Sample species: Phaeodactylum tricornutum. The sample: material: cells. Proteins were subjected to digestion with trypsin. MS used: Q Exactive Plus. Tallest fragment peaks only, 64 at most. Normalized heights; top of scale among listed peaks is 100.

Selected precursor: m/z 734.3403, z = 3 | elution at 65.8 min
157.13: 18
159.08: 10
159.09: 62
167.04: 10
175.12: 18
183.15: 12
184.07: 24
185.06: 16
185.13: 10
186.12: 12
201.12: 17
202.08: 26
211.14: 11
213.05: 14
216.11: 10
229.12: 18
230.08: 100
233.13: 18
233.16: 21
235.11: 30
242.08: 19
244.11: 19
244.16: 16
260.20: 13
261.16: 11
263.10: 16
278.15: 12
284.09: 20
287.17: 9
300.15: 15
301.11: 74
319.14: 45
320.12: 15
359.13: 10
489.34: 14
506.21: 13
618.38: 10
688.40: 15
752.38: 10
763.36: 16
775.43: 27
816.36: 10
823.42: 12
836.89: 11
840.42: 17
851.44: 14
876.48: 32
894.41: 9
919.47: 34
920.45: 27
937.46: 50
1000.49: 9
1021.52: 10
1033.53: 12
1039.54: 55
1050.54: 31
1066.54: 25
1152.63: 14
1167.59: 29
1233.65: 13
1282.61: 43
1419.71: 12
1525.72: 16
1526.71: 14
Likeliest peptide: NDAIDFGWDTFDE(+57.02)ETKLK (very weak, 35%) / NDAIDFGWDTFD(+57.02)EETKLK (very weak, 35%)
The doubt is over which residue is modified.
Peak labels, taking the likeliest candidate: {"159.09": "Imm-W", "202.08": "a2+", "213.05": "b2-NH3+", "230.08": "b2+", "260.20": "y2+", "284.09": "b3-NH3+", "300.15": "int(DAI)", "301.11": "b3+", "359.13": "int(GWD)", "489.34": "y4+", "506.21": "int(DFGW)", "618.38": "y5+", "763.36": "y12++", "836.89": "y13++", "894.41": "y14++", "919.47": "y7+", "1066.54": "y8+", "1167.59": "y9+", "1282.61": "y10+", "1525.72": "y12+"}